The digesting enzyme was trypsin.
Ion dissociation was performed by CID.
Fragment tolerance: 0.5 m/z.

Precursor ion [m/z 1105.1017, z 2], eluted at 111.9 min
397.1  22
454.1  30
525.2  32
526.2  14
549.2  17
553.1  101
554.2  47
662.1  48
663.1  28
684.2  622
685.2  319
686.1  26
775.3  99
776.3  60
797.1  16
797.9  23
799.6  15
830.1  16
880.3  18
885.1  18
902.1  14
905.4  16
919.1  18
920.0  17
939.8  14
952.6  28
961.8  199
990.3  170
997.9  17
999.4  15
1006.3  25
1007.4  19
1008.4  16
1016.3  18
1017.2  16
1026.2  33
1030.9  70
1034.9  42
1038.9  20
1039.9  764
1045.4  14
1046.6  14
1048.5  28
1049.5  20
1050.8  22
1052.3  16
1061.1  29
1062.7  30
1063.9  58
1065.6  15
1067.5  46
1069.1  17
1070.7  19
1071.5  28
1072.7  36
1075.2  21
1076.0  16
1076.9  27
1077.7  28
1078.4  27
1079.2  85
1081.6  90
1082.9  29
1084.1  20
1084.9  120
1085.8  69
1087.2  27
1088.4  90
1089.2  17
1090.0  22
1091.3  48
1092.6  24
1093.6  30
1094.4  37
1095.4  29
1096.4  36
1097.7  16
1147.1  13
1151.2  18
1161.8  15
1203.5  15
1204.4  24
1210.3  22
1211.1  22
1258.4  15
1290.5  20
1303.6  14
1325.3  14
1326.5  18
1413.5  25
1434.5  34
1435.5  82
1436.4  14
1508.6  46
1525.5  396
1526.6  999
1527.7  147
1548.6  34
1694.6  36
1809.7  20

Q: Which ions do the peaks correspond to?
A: 684.2 [y7]; 1290.5 [y13]; 1434.5 [y15]; 662.1 [b4]; 775.3 [b5]; 1006.3 [b8]; 1525.5 [b13]; 685.2 [y7+i]; 776.3 [b5+i]; 1007.4 [b8+i]

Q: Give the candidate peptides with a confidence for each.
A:
- [TMT6plex]-GVYIIGSSGFDSIPADLGVL (99%)

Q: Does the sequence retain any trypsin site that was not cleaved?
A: No missed sites.

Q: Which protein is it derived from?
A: Saccharopine dehydrogenase-like oxidoreductase (Sccpdh, Q8R127), residues 145 to 164.